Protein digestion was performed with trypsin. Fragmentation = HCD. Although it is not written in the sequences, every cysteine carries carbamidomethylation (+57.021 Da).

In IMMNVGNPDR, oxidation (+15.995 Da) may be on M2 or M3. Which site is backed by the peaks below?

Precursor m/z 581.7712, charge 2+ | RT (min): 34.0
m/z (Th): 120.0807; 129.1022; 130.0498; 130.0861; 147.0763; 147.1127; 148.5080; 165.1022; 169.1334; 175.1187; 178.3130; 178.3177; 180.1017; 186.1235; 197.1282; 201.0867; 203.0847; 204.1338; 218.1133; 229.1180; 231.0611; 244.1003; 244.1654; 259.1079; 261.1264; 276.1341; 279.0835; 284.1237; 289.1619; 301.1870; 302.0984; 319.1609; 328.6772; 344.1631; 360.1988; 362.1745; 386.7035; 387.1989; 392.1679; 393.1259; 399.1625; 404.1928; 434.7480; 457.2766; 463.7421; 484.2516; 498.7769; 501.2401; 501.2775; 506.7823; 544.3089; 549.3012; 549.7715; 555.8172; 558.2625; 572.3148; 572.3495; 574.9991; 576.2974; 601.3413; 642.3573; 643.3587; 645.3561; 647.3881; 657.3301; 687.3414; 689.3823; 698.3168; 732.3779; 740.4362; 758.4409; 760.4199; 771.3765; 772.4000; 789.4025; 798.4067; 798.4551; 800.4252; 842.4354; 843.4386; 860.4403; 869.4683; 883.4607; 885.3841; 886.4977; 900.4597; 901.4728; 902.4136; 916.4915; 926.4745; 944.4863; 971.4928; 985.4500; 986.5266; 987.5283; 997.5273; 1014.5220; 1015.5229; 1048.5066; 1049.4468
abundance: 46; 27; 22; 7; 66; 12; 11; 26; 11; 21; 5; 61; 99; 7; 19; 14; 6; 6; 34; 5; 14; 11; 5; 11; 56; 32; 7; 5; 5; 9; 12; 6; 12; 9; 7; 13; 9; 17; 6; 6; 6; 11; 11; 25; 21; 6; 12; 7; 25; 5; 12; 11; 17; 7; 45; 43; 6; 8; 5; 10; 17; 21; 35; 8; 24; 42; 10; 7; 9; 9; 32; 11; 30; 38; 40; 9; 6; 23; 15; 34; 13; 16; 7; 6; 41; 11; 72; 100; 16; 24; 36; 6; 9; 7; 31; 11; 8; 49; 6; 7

M2, not M3, is consistent with b2+ at 261.1264 and y8+ at 902.4136. The peptide is IM(ox)MNVGNPDR; the site is M2.

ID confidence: near certain, 99%
Assigned peaks:
y1+ 175.1187
b2-CH4SO+ 197.1282
b2+ 261.1264
y3+ 387.1989
b3+ 392.1679
y4+ 501.2401
parent-CH4SO++ 549.7715
y5+ 558.2625
y6+ 657.3301
y7+ 771.3765
y8-NH3+ 885.3841
y8+ 902.4136
y9-CH4SO+ 985.4500
y9+ 1049.4468
Probable co-eluting peptide: RVEASVEATAQ (2+, m/z 580.80): y1+ 147.0763, y2+ 218.1133, y3+ 319.1609, b6+ 642.3573, b8+ 842.4354, b10+ 1014.5220